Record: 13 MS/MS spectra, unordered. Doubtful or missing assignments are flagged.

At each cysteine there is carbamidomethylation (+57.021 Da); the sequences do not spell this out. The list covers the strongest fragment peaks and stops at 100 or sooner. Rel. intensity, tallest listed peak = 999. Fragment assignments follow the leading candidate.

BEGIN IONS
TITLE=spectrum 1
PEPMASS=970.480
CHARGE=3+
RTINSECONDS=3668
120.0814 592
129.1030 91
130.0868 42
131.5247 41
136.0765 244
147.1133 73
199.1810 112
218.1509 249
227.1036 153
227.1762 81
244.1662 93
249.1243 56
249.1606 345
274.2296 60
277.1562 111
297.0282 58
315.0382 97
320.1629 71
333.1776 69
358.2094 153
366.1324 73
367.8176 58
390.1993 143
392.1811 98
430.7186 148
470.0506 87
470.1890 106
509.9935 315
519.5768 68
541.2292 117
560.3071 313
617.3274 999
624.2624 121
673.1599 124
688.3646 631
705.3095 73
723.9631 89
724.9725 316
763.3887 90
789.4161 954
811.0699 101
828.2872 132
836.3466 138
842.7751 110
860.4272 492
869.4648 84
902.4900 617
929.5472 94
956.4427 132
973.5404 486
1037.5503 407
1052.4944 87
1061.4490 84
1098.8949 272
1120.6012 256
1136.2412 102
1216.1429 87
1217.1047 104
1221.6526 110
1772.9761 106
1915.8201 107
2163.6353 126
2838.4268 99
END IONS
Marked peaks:
120.0814: immonium F
129.1030: y1-H2O
130.0868: y1-NH3
136.0765: immonium Y
147.1133: y1
218.1509: y2
227.1036: int PE
249.1243: int TF
249.1606: int IY-CO
277.1562: int IY
320.1629: int ATF
333.1776: y3
366.1324: int YDS
390.1993: y4
392.1811: int IYD
470.1890: int PENE
541.2292: int PENEA
560.3071: y6
617.3274: y7
688.3646: y8
789.4161: y9
902.4900: y10
973.5404: y11
1120.6012: y12
1221.6526: y13
ID: IAKIYDSPEMPENEATFAITAGGIGDAK
Certainty: fairly confident
Share of listed intensity explained: 58%; Order not shown by the fragments: I1-A15, G23-I24

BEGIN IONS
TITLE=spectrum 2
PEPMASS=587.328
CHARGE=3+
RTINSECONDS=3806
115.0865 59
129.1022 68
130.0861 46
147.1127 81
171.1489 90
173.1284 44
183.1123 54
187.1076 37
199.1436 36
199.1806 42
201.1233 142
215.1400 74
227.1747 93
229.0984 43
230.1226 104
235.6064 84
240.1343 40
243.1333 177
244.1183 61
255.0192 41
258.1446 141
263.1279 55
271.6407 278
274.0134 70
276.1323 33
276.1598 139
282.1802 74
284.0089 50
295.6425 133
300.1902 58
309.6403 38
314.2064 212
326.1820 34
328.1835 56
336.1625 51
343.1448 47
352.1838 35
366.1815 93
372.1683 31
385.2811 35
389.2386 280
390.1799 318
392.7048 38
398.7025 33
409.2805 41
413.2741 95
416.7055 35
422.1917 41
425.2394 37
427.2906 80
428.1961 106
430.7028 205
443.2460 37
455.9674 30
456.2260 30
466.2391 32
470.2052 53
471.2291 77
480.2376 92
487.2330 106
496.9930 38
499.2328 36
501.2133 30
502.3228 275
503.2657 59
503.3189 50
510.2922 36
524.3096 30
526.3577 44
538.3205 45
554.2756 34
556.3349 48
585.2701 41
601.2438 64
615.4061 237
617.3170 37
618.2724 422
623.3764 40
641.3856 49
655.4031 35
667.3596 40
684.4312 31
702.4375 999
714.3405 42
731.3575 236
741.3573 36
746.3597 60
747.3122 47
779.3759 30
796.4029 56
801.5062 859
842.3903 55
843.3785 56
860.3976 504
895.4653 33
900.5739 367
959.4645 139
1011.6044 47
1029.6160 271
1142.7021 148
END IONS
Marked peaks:
129.1022: y1-H2O
130.0861: y1-NH3
147.1127: y1
171.1489: int VV-CO
173.1284: int SL-CO
183.1123: int SL-H2O
187.1076: int VS
199.1436: int VV
199.1806: int LL-CO
201.1233: int SL
215.1400: int LE-CO
227.1747: int LL
229.0984: int PM
235.6064: b4-NH3++
243.1333: int LE
244.1183: b4++
258.1446: y2-H2O
282.1802: int VSL-H2O
300.1902: int VSL
309.6403: b5++
314.2064: int SLL
326.1820: b3-CH4SO
328.1835: int EVV
343.1448: int NPM
366.1815: b6++
372.1683: b3-H2O
389.2386: y3
390.1799: b3
413.2741: int VSLL
422.1917: b7-NH3++
427.2906: int SLLL
430.7028: b7++
456.2260: int NPML
470.2052: b4-NH3
471.2291: b8-H2O++
480.2376: b8++
487.2330: b4
502.3228: y4
554.2756: b5-CH4SO
601.2438: b5-NH3
615.4061: y5
618.2724: b5
667.3596: b6-CH4SO
684.4312: y6-H2O
702.4375: y6
731.3575: b6
796.4029: b7-CH4SO
801.5062: y7
842.3903: b7-H2O
843.3785: b7-NH3
860.3976: b7
895.4653: b8-CH4SO
900.5739: y8
959.4645: b8
1011.6044: y9-H2O
1029.6160: y9
1142.7021: y10
ID: M(ox)KNPMLEVVSLLLEK
Certainty: confident
Share of listed intensity explained: 78%; Order not shown by the fragments: M1-N3, L13-E14

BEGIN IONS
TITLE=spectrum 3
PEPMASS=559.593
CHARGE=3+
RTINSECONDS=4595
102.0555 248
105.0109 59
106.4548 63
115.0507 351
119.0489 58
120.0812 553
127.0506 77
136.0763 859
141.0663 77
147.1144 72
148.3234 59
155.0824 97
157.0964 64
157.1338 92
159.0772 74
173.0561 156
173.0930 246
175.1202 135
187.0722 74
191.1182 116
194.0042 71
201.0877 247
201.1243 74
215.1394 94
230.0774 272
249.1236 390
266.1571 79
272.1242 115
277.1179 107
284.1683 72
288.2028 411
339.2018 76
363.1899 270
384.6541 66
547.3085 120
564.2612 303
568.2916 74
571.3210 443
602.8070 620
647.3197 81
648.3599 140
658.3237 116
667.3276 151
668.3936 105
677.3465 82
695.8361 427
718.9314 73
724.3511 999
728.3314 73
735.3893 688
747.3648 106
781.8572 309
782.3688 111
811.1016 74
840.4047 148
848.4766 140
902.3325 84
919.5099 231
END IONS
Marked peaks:
102.0555: immonium E
115.0507: b2
120.0812: immonium F
155.0824: int PG
159.0772: int GE-CO
173.0561: int GD
175.1202: y1
187.0722: int GE
230.0774: b3
288.2028: y2
571.3210: y5
602.8070: y10++
658.3237: y11-H2O++
667.3276: y11++
695.8361: y12++
724.3511: y13++
781.8572: y14++
ID: GGDGGESERFNPGELR
Certainty: confident
Share of listed intensity explained: 47%; Order not shown by the fragments: S7-N11, P12-E14

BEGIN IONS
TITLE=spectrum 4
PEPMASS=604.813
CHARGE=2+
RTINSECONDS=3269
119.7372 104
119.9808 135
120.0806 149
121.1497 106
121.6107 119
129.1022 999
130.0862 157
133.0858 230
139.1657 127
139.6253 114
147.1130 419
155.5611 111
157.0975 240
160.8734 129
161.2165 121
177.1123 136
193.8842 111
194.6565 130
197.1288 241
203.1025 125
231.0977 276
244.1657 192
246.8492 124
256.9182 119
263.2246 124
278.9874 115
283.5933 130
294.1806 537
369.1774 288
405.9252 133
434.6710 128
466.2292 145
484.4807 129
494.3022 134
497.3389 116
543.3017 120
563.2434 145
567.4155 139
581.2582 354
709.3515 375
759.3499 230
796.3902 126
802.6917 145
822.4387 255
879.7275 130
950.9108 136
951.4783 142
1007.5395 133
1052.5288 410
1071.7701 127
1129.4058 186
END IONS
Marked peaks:
120.0806: immonium F
129.1022: a1
130.0862: y1-NH3
147.1130: y1
157.0975: b1
203.1025: int TE-CO
231.0977: int TE
294.1806: y2
369.1774: b3-H2O
466.2292: y4
563.2434: y5-H2O
581.2582: y5
709.3515: y6
822.4387: y7
951.4783: y8
1052.5288: y9
ID: (carb)-ITEIKDGDFK
Certainty: confident
Share of listed intensity explained: 51%; Order not shown by the fragments: G7-D8

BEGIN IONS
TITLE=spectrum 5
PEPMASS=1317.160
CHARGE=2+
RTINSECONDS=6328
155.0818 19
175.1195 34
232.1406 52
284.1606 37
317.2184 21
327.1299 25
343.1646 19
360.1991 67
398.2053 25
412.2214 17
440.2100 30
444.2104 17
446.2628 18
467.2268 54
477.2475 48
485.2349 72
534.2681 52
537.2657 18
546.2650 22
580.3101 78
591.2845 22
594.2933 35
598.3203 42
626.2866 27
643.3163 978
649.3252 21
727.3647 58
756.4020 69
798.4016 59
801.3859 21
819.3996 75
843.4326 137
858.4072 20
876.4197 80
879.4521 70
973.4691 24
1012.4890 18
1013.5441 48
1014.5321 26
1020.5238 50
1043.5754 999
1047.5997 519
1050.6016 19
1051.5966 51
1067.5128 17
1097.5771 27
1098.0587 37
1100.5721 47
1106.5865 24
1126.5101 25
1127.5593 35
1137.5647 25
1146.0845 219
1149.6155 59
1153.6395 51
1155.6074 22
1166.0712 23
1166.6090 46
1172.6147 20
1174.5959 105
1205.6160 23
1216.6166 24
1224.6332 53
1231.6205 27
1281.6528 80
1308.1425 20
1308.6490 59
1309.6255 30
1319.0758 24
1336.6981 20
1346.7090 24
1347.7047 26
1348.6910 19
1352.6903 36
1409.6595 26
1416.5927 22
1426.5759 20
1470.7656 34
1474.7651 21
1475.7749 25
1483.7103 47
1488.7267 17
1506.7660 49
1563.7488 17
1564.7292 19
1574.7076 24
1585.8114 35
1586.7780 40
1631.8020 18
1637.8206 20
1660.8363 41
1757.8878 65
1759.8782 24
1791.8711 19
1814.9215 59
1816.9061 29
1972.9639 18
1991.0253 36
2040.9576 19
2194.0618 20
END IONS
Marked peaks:
155.0818: int GP
175.1195: y1
232.1406: y2
343.1646: b4
360.1991: y3
412.2214: a5
440.2100: b5
477.2475: int PPGPQ
534.2681: int PPGPQG
537.2657: b6
546.2650: y5
594.2933: b7
626.2866: y6-NH3
643.3163: y6
756.4020: y7
801.3859: b9-H2O
819.3996: b9
843.4326: y8
858.4072: b10-H2O
876.4197: b10
879.4521: y18++
973.4691: b11
1013.5441: y10
1020.5238: y21++
1127.5593: b13
1137.5647: y24-NH3++
1146.0845: y24++
1166.0712: y25-NH3++
1174.5959: y25++
1224.6332: y12
1281.6528: y13
1308.1425: parent-H2O++
1308.6490: parent-NH3++
1409.6595: b16
1488.7267: b17-H2O
1506.7660: y15
1660.8363: y17
1757.8878: y18
1814.9215: y19
1972.9639: b22-H2O
1991.0253: b22
2194.0618: y23
ID: GDIGPPGPQGPPGPQGPNGLSIPGEQGR
Certainty: confident
Share of listed intensity explained: 48%; Order not shown by the fragments: G1-I3, P8-Q9, P12-G13, P14-Q15, P17-N18, G19-L20, G24-E25

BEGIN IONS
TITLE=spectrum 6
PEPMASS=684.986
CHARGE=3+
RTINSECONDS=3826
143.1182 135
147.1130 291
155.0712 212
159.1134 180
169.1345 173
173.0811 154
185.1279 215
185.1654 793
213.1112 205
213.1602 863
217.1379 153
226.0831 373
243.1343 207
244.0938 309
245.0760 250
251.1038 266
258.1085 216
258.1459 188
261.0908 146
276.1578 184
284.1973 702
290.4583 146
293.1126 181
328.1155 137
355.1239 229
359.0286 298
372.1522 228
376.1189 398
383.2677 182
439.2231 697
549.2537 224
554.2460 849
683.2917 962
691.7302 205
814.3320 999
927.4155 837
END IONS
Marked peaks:
147.1130: y1
185.1279: int LA
185.1654: a2
213.1602: b2
245.0760: int EN(deam)
258.1085: int QE
258.1459: y2-H2O
261.0908: int ME
276.1578: y2
284.1973: b3
293.1126: int YE
372.1522: int NQE
376.1189: int MED
383.2677: b4
439.2231: y3
554.2460: y4
683.2917: y5
814.3320: y6
927.4155: y7
ID: VLAVNQEN(deam)EQLMEDYEK
Certainty: tentative
Other possibilities: VLAVN(deam)QENEQLMEDYEK (doubtful); VLAVNQ(deam)ENEQLMEDYEK (doubtful); VLAVNQENEQ(deam)LMEDYEK (doubtful)
Too few site-determining ions to place the modification firmly.

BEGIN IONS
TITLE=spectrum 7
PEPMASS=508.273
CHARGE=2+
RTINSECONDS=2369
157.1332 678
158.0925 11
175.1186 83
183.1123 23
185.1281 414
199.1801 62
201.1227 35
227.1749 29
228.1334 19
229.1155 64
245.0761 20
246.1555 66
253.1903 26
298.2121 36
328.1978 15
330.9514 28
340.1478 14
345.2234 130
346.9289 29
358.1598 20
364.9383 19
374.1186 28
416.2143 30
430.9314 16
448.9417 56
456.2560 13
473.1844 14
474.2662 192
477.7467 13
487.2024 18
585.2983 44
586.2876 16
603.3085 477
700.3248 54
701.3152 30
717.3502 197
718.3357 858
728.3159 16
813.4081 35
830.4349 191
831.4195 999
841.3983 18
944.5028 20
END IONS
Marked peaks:
157.1332: a2
158.0925: y1-NH3
175.1186: y1
185.1281: b2
199.1801: int LL-CO
201.1227: int LN(deam)-CO
227.1749: int LL
229.1155: int LN(deam)
245.0761: int N(deam)E
246.1555: y2
298.2121: b3
328.1978: y3-NH3
340.1478: int LN(deam)E-H2O
345.2234: y3
358.1598: int LN(deam)E
374.1186: int N(deam)EE
416.2143: y7++
456.2560: y4-H2O
473.1844: int N(deam)EEV
474.2662: y4
487.2024: int LN(deam)EE
585.2983: y5-H2O
586.2876: y5-NH3
603.3085: y5
700.3248: y6-H2O
701.3152: y6-NH3
718.3357: y6
813.4081: y7-H2O
831.4195: y7
944.5028: y8
ID: ALLN(deam)EEVAR
Certainty: confident
Share of listed intensity explained: 87%; Order not shown by the fragments: none

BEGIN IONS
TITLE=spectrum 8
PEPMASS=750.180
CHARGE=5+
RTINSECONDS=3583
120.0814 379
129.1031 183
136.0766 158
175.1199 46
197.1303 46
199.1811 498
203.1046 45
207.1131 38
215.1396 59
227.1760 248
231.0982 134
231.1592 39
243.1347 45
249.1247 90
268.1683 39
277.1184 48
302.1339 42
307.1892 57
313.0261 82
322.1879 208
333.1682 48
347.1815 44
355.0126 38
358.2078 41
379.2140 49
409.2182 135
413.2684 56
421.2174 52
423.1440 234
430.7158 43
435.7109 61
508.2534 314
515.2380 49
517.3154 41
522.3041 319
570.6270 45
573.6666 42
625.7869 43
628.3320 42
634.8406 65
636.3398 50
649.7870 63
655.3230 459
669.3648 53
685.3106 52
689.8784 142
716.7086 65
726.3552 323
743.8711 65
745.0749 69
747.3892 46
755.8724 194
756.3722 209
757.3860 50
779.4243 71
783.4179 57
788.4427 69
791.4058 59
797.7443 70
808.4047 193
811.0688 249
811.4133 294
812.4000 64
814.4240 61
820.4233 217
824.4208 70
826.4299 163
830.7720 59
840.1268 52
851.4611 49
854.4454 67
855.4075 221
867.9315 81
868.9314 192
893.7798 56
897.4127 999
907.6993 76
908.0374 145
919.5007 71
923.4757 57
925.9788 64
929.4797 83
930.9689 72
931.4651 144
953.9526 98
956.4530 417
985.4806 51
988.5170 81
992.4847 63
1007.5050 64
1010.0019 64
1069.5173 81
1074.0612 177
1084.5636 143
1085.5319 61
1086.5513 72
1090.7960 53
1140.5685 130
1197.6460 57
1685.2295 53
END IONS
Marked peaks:
120.0814: immonium F
175.1199: y1
302.1339: int TEA
322.1879: y2
508.2534: y4
655.3230: y5
726.3552: y6
855.4075: y7
923.4757: b16-NH3++
956.4530: y8
988.5170: b17++
1069.5173: y9
1074.0612: b20++
1084.5636: b10-H2O
1085.5319: b10-NH3
1140.5685: y10
ID: KMVFHITTGSQEFDKLLGGGIESMAITEAFGEFR
Certainty: fairly confident
Share of listed intensity explained: 26%; Order not shown by the fragments: K1-L17, I21-M24, G31-E32

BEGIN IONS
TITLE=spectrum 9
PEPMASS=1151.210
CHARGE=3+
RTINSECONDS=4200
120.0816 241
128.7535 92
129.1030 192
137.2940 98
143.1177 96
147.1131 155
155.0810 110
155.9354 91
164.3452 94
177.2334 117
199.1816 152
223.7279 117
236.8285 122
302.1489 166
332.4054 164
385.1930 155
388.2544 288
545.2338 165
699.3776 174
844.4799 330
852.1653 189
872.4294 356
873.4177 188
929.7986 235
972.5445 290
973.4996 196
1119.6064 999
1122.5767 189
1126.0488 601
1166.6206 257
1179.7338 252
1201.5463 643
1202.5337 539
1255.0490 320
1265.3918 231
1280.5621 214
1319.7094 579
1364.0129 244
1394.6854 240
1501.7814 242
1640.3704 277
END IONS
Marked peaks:
120.0816: immonium F
129.1030: y1-H2O
147.1131: y1
155.0810: int PG
302.1489: b2
388.2544: y3
545.2338: int PGFQD
844.4799: y7
872.4294: b7
972.5445: y8
1119.6064: y9
1126.0488: y19++
1201.5463: b10
1280.5621: b11-H2O
1319.7094: y11
ID: (ac)-MKEDQVVAEEPGFQDEEESLFQDIDLLQK
Certainty: fairly confident
Share of listed intensity explained: 51%; Order not shown by the fragments: M1-K2, E3-V7, A8-E10, P11-E18, S19-L20, D23-L26, L27-Q28

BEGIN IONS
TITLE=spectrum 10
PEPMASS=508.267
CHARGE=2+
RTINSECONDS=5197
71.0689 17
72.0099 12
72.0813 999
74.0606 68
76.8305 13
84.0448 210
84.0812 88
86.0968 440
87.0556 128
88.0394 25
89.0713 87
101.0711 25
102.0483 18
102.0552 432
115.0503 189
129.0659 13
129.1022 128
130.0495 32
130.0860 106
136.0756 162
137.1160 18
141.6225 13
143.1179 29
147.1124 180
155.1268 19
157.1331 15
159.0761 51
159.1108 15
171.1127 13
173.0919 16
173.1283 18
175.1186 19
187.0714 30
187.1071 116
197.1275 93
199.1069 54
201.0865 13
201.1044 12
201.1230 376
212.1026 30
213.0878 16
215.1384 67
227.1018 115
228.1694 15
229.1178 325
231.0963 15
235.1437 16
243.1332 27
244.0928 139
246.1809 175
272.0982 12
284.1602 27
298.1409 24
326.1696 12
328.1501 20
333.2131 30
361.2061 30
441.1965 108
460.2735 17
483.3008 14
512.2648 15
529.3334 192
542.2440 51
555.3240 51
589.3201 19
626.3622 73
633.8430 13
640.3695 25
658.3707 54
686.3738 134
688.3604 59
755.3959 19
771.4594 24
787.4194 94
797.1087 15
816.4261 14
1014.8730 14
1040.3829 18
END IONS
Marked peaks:
72.0813: immonium V
74.0606: immonium T
84.0448: immonium E-H2O
84.0812: immonium K-NH3
88.0394: immonium D
102.0552: immonium E
129.1022: y1-H2O
130.0860: y1-NH3
147.1124: y1
201.1230: a2
228.1694: y2-H2O
229.1178: b2
246.1809: y2
326.1696: int PEV
328.1501: int Q(deam)TP
361.2061: y3
441.1965: int PEVD
460.2735: y4
589.3201: y5
686.3738: y6
787.4194: y7
ID: VQ(deam)TPEVDVK
Certainty: confident
Share of listed intensity explained: 56%; Order not shown by the fragments: V1-Q2

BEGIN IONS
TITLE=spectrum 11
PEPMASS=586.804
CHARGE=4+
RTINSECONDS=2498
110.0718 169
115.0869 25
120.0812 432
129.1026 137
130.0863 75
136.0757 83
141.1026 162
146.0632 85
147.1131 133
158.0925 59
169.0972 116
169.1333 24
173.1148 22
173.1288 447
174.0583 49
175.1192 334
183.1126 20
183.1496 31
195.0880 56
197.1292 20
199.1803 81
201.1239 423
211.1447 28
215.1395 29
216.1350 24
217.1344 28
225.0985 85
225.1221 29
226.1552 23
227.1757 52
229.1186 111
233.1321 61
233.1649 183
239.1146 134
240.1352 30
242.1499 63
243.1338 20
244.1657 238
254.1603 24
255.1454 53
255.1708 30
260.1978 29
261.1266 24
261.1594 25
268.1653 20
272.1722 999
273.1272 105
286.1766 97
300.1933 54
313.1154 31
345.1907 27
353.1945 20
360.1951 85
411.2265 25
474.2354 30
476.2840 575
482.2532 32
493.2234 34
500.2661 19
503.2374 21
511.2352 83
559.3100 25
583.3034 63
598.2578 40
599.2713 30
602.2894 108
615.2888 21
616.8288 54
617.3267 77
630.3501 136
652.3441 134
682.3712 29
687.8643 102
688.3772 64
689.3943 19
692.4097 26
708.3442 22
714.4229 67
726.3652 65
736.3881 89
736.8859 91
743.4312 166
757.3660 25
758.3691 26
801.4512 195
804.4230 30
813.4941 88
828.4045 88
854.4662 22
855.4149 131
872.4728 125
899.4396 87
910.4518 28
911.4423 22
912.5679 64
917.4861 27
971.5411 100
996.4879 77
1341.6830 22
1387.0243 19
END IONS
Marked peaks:
110.0718: immonium H
120.0812: immonium F
146.0632: a1
158.0925: y1-NH3
174.0583: b1
175.1192: y1
240.1352: int PAA
273.1272: b2
353.1945: int HSK
476.2840: y4
493.2234: b4-H2O
500.2661: int HSKF
511.2352: b4
616.8288: y11++
617.3267: y11++ M+1
652.3441: y12++
687.8643: y13++
708.3442: b6-H2O
726.3652: b6
736.3881: y14++
736.8859: y14++ M+1
801.4512: y7
855.4149: b7-H2O
917.4861: y17++
ID: (ac)-MVTHSKFPAAGMSRPLDTSLR
Certainty: confident
Share of listed intensity explained: 33%; Order not shown by the fragments: T3-H4, S5-K6, G11-R14, P15-D17, T18-L20

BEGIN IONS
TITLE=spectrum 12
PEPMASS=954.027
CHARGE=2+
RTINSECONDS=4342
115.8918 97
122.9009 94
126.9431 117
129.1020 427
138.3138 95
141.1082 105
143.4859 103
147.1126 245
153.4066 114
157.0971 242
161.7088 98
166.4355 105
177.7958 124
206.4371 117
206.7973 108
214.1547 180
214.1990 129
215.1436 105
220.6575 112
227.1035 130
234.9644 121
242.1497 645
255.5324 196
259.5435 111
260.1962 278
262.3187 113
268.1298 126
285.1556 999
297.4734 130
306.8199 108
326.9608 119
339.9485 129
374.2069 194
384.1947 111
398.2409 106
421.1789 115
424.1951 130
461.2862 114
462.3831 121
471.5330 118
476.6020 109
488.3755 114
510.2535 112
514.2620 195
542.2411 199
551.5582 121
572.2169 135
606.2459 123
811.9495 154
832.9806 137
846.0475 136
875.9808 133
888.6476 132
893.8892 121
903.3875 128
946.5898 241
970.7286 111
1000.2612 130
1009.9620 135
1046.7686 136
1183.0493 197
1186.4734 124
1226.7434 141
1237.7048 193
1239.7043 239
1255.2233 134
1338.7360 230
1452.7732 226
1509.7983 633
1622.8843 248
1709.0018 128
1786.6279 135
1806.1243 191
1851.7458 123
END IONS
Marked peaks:
129.1020: a1
147.1126: y1
157.0971: b1
260.1962: y2
268.1298: b2-NH3
285.1556: b2
374.2069: int PIY
398.2409: b3
811.9495: y14++
875.9808: y15++
1237.7048: y10
1338.7360: y11
1452.7732: y12
1509.7983: y13
1622.8843: y14
ID: (carb)-IQIGNTYEGRPIYVLK
Certainty: confident
Share of listed intensity explained: 35%; Order not shown by the fragments: Y7-V14

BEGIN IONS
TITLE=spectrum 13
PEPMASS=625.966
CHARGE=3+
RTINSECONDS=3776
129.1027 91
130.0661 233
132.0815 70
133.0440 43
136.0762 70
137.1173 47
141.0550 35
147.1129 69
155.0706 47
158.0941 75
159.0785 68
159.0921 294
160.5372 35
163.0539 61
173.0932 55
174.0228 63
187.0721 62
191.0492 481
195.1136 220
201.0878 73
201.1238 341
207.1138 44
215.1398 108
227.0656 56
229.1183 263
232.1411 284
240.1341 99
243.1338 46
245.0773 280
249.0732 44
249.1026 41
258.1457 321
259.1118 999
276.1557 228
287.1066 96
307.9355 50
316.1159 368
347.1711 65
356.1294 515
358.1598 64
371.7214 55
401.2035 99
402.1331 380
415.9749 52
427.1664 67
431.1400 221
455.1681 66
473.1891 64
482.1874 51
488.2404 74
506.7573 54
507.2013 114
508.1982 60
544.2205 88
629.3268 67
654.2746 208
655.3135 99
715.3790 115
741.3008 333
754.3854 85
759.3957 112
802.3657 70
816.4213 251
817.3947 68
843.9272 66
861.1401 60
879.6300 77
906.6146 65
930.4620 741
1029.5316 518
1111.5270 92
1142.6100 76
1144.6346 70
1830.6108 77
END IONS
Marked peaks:
129.1027: y1-H2O
130.0661: y2-NH3++
147.1129: y1
163.0539: a1
191.0492: b1
240.1341: b2-CH4SO
258.1457: y2-H2O
276.1557: y2
316.1159: int DAE
358.1598: int EDI
431.1400: int DAED
488.2404: y4
506.7573: y9-NH3++
629.3268: y11++
715.3790: y6
816.4213: y7
930.4620: y8
1029.5316: y9
1142.6100: y10
ID: (carb)-M(ox)LDAEDIVNTARPDEK
Certainty: confident
Share of listed intensity explained: 37%; Order not shown by the fragments: L2-E5, A11-R12, P13-D14

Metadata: Biological source: Homo sapiens. Enzyme used for proteolysis: trypsin. The peptide ions were fragmented by HCD.